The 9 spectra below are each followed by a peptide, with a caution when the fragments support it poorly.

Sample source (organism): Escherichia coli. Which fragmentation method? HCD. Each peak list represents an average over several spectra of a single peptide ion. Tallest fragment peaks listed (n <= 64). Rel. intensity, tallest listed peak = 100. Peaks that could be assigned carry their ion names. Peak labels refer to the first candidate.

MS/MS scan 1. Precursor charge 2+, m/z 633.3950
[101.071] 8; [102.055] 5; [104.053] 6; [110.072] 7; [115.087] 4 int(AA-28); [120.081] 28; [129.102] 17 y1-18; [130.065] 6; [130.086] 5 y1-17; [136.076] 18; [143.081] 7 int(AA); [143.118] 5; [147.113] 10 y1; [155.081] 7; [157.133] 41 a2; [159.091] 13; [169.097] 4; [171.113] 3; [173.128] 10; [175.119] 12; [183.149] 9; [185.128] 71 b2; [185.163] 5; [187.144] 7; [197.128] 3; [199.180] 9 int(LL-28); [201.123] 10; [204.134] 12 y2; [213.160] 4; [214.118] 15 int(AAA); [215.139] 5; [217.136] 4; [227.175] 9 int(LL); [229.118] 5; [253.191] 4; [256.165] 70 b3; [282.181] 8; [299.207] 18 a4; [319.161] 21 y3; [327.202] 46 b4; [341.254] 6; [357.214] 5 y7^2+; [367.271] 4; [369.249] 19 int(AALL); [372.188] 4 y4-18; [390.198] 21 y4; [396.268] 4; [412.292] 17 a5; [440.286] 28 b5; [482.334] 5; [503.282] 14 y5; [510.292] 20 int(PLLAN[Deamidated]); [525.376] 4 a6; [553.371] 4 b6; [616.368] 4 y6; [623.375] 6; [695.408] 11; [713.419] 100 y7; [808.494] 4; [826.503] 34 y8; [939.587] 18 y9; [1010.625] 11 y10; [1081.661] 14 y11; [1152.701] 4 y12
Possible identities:
  LAAALLPLLAN[Deamidated]GK | confident

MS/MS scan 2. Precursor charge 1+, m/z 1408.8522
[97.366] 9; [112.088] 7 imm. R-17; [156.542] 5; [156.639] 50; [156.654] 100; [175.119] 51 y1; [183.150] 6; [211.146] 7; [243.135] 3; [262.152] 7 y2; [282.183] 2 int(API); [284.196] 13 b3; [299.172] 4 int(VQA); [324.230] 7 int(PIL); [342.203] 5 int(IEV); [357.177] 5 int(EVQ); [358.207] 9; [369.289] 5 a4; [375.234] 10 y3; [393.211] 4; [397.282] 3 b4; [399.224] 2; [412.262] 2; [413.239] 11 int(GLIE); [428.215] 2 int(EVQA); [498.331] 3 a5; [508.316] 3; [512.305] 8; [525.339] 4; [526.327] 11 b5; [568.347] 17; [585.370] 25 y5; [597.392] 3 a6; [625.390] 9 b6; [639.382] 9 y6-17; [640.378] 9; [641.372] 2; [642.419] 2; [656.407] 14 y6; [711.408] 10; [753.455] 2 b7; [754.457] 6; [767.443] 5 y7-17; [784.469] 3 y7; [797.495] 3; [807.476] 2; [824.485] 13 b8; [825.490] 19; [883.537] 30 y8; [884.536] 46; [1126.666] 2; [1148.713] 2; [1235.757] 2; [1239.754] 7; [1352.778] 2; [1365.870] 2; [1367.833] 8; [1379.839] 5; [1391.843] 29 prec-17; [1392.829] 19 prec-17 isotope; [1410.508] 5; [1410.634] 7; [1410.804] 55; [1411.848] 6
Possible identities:
  LGLIEVQAPILSR | confident

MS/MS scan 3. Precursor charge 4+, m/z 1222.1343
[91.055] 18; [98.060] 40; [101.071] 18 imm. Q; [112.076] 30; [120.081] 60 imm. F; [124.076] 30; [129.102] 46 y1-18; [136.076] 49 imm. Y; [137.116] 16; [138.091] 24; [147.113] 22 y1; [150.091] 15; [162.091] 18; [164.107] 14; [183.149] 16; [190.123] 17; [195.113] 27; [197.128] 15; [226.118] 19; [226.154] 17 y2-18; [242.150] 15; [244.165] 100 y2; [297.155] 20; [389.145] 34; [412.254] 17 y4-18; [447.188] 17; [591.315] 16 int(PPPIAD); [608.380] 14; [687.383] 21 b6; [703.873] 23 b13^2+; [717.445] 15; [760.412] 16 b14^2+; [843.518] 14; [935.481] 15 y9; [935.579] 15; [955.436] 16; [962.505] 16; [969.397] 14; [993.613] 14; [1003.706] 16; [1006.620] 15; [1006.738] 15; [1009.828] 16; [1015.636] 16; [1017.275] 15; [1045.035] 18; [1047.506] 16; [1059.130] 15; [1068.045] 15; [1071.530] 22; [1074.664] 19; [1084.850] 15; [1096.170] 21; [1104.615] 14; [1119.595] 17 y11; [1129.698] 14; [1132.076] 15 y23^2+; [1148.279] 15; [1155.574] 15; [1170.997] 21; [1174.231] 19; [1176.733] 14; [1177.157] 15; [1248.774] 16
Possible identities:
  KVVLC[Carbamidomethyl]SPPPIADEILYAAQLC[Carbamidomethyl]GVQDVFN[Deamidated]VGGAQAIAALAFGTESVPK | possible

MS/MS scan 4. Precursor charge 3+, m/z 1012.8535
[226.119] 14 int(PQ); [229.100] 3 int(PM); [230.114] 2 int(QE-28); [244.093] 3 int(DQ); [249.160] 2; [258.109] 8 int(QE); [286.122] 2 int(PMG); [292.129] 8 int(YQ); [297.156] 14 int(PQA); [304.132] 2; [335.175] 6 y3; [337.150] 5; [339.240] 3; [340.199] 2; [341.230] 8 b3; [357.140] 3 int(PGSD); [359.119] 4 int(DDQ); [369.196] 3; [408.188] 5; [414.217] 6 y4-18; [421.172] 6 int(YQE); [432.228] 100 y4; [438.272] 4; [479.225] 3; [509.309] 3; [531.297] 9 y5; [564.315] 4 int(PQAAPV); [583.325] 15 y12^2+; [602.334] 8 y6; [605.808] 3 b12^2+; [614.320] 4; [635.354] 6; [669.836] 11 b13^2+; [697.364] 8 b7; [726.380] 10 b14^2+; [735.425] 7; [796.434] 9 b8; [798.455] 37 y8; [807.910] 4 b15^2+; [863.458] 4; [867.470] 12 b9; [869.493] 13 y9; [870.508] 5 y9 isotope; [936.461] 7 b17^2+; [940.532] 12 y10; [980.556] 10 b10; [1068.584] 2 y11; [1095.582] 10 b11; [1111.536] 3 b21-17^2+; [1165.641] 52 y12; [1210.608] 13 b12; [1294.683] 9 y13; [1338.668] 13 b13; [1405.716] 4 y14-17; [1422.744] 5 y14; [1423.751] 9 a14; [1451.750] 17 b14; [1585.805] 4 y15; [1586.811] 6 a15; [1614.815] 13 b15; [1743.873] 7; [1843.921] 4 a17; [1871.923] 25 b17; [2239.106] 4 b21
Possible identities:
  LARPGSDVALDDQLYQEPQAAPVAVPMGK | confident

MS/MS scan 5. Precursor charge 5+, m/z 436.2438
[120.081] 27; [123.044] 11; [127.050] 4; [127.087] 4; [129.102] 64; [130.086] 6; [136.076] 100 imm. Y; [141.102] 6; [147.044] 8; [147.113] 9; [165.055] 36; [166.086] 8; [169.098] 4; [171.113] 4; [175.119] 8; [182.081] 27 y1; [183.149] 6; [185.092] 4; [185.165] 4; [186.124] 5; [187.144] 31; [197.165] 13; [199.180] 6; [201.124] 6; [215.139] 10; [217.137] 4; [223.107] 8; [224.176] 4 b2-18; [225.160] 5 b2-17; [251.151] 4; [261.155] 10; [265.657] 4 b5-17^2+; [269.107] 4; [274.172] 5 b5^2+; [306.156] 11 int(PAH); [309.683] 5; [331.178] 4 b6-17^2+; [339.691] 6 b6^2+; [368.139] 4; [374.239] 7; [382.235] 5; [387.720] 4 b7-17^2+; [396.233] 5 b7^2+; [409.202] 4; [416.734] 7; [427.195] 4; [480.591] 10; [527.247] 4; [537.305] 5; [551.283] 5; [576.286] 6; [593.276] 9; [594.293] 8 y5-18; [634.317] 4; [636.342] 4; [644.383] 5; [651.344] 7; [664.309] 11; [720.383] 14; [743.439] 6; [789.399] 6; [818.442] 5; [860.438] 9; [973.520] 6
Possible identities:
  KIPAHMIIIASHRPDITTY | possible

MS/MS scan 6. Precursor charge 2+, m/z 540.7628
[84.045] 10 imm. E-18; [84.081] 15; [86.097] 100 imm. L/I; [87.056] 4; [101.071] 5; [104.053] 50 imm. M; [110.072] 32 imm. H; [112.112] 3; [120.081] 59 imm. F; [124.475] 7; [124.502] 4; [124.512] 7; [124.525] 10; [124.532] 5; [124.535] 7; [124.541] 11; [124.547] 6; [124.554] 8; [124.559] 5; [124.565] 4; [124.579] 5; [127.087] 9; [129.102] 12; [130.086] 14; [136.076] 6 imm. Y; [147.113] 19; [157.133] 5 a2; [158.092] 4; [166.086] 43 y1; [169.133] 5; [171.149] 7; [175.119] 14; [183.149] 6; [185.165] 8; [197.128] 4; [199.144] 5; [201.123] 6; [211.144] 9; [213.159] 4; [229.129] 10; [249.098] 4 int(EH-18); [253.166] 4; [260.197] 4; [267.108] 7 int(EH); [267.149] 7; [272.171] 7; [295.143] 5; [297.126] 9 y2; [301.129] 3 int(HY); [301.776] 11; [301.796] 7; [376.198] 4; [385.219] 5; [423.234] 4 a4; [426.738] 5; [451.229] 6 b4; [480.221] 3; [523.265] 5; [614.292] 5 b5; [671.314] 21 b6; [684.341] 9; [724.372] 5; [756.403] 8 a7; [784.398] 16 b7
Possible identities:
  LAEHYGIMF | confident

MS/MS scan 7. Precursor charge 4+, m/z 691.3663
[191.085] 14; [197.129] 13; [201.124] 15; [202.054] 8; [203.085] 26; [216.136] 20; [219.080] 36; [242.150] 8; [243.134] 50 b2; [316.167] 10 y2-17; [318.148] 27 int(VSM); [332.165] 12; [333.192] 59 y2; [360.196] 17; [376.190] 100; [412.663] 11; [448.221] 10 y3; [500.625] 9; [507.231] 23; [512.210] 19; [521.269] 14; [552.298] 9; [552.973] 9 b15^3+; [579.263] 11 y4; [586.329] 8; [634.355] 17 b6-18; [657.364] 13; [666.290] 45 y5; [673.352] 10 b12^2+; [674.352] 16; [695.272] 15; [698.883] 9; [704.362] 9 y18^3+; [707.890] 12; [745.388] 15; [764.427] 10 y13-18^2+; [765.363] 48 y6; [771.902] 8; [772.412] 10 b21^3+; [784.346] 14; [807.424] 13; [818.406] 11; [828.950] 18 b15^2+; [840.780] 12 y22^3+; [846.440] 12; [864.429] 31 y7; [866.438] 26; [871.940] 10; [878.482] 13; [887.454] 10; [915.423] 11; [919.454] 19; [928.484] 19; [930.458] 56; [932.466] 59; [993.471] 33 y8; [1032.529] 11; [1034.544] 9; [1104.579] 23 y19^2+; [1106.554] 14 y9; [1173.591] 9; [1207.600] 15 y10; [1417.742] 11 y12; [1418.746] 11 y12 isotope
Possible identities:
  LEPSKPLAHDEKPITIEVVSMDWK | confident

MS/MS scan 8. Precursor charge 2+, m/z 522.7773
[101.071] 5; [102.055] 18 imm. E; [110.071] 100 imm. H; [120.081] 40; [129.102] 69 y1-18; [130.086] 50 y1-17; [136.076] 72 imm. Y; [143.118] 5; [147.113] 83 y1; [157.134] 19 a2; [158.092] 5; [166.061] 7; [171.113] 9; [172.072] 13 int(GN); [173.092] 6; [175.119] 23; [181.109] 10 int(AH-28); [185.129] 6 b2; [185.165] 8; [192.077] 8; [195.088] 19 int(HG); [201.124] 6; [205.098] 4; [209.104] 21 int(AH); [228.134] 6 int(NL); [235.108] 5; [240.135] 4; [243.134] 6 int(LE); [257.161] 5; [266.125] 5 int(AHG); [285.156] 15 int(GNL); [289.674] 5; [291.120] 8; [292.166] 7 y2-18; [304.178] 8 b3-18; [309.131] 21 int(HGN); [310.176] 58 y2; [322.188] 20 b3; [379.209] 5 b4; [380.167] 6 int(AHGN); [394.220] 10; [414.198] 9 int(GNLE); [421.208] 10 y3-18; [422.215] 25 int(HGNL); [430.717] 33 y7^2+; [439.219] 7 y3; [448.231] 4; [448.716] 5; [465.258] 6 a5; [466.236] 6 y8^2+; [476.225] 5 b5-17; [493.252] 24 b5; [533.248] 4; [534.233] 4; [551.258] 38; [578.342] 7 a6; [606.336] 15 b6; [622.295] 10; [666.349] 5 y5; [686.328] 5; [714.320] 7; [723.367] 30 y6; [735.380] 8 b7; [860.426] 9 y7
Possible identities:
  LAHGNLEYK | confident

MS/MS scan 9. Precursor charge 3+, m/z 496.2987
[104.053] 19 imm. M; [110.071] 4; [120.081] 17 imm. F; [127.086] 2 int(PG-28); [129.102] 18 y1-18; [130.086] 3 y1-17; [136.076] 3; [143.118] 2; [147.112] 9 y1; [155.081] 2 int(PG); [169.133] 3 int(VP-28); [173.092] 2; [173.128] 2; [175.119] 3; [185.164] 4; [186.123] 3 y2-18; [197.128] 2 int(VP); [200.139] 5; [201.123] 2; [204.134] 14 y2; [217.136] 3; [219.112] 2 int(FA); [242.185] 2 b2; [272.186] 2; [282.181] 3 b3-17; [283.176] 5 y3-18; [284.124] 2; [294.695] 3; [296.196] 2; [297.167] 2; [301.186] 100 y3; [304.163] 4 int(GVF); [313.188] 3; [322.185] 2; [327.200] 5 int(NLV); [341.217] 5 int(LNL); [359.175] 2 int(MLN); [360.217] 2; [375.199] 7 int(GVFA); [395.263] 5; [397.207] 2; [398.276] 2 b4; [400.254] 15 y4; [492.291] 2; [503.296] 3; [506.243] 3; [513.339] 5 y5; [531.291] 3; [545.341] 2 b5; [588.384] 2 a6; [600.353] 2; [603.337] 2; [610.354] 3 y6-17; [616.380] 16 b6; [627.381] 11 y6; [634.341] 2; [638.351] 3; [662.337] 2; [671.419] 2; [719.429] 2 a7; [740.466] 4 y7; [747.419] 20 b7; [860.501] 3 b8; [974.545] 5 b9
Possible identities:
  LKGVFAMLNLVPGK | confident